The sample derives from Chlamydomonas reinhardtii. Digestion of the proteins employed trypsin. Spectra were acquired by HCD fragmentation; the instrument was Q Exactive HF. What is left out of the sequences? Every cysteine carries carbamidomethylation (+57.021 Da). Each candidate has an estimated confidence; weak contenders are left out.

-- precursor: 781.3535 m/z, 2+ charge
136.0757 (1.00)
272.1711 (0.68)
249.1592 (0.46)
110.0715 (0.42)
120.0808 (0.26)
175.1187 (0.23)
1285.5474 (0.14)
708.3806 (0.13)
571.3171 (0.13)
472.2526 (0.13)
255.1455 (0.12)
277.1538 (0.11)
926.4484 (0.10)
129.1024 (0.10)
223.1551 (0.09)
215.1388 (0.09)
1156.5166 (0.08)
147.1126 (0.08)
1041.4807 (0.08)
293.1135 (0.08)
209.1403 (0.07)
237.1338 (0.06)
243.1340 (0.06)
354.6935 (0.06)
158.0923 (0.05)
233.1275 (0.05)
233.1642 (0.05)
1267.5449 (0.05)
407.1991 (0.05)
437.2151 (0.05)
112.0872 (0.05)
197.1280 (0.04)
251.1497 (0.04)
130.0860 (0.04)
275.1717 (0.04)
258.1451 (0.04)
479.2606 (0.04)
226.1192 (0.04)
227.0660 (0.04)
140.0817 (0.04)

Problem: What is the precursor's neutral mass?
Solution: It comes to 1560.692 Da, via (m/z − 1.00728) × 2.

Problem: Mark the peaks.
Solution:
175.1187,y1
272.1711,y2
472.2526,y4
571.3171,y5
708.3806,y6
354.6935,y6 2+
926.4484,y8
1041.4807,y9
1156.5166,y10
1285.5474,y11
277.1538,b2
158.0923,y1-NH3
255.1455,y2-NH3
1267.5449,y11-H2O
249.1592,a2
209.1403,internal-HV-CO
215.1388,internal-LE-CO
237.1338,internal-HV
243.1340,internal-LE
437.2151,internal-HVAE
110.0715,imm(H)
112.0872,imm(R-NH3)
136.0757,imm(Y)

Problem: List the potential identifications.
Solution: YLEDDSMHVAEPR
Match confidence: very strong

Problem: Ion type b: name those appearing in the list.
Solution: b2.